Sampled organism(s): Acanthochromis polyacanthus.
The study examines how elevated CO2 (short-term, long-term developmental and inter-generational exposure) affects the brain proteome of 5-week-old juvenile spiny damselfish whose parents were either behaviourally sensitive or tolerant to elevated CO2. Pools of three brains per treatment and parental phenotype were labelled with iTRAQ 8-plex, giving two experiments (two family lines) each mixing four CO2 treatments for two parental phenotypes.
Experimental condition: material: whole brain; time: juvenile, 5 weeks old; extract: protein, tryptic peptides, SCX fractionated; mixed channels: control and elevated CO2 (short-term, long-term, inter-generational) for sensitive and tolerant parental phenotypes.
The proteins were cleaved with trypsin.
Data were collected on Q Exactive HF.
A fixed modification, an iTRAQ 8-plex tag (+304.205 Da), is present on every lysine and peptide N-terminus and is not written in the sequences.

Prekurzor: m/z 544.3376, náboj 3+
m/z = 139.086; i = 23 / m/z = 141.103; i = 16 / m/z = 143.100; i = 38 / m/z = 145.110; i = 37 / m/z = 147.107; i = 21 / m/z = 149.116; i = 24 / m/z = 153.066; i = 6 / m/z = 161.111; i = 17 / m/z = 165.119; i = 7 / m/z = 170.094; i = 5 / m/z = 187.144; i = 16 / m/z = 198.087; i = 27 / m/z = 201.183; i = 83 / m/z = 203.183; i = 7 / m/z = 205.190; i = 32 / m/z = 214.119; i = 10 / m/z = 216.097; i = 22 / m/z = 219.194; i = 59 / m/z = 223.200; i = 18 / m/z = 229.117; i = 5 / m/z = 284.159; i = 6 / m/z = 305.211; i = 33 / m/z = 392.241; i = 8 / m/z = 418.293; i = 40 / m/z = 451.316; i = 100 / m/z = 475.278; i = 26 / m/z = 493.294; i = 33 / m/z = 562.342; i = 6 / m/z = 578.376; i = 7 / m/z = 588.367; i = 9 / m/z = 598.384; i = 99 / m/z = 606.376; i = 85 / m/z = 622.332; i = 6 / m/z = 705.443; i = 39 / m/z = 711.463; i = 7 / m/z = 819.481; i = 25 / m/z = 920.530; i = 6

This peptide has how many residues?
A total of 9 residues.

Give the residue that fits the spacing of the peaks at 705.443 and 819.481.
A residue mass of 114.043, that of asparagine (N), matches the observed gap of 114.038.

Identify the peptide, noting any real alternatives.
STLVNTLFK [0.99]

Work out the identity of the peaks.
198.087 NT-H2O internal, 214.119 VN internal, 216.097 NT internal, 305.211 cleaved tag, 392.241 b1, 451.316 y1, 475.278 b2-H2O, 493.294 b2, 578.376 a3, 588.367 b3-H2O, 598.384 y2, 606.376 b3, 705.443 b4, 711.463 y3, 819.481 b5, 920.530 b6